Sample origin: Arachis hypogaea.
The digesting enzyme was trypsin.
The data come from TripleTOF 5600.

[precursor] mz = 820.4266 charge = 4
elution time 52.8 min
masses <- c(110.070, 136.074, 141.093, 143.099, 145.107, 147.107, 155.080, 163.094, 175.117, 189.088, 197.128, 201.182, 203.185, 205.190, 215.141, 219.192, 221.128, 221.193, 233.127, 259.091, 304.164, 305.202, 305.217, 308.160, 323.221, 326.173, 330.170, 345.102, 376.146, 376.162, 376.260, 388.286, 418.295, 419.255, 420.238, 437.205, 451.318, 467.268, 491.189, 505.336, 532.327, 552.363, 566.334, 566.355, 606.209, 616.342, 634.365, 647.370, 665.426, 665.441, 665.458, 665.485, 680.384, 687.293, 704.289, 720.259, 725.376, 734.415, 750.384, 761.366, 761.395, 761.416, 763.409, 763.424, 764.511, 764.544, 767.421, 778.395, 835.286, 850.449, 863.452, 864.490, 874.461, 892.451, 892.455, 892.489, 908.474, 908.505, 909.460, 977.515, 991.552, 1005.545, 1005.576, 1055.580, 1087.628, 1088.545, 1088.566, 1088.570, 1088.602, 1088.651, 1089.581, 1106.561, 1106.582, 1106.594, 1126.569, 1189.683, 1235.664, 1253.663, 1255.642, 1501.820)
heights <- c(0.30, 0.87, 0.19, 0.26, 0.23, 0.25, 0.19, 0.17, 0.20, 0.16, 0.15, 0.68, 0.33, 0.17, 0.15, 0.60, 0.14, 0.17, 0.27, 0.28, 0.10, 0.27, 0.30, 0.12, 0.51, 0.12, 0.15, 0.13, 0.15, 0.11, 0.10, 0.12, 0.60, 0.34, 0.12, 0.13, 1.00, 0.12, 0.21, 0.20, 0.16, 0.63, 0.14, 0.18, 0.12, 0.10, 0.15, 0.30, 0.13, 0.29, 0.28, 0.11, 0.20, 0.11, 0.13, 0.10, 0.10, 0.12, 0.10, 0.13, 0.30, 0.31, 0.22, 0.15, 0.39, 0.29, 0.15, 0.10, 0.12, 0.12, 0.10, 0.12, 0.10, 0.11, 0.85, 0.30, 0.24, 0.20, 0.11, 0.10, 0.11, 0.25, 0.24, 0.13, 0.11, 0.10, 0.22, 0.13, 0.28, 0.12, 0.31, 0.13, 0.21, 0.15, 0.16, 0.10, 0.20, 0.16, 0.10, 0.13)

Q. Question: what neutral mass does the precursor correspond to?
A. 3277.677 Da; that is (m/z − 1.00728) times 4.

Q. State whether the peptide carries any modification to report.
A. Modified: yes (an iTRAQ 8-plex tag on the N-terminus and an iTRAQ 8-plex tag on K24).

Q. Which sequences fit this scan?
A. (itraq8)-ISEEEITFLTGGDDPYDDNVVLTK(itraq8)
Match confidence: firm

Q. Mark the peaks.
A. 451.32 -> y1; 552.36 -> y2; 665.46 -> y3; 764.51 -> y4; 734.42 -> y10^2; 418.30 -> b1; 505.34 -> b2; 634.37 -> b3; 763.41 -> b4; 892.46 -> b5; 1005.55 -> b6; 1106.59 -> b7; 1253.66 -> b8; 1189.68 -> y8-H2O; 874.46 -> b5-H2O; 1088.57 -> b7-H2O; 1235.66 -> b8-H2O; 345.10 -> internal DDN; 704.29 -> internal PYDDNV; 136.07 -> immonium Y

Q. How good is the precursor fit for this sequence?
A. The mass error is +2.1 ppm, as the calculated m/z is 820.4249.

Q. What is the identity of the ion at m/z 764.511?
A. m/z 764.511 represents y4, namely the last 4 residues (VLTK), charge 1+.

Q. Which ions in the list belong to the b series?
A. b1, b2, b3, b4, b5, b6, b7 and b8.

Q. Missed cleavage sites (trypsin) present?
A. Count: 0.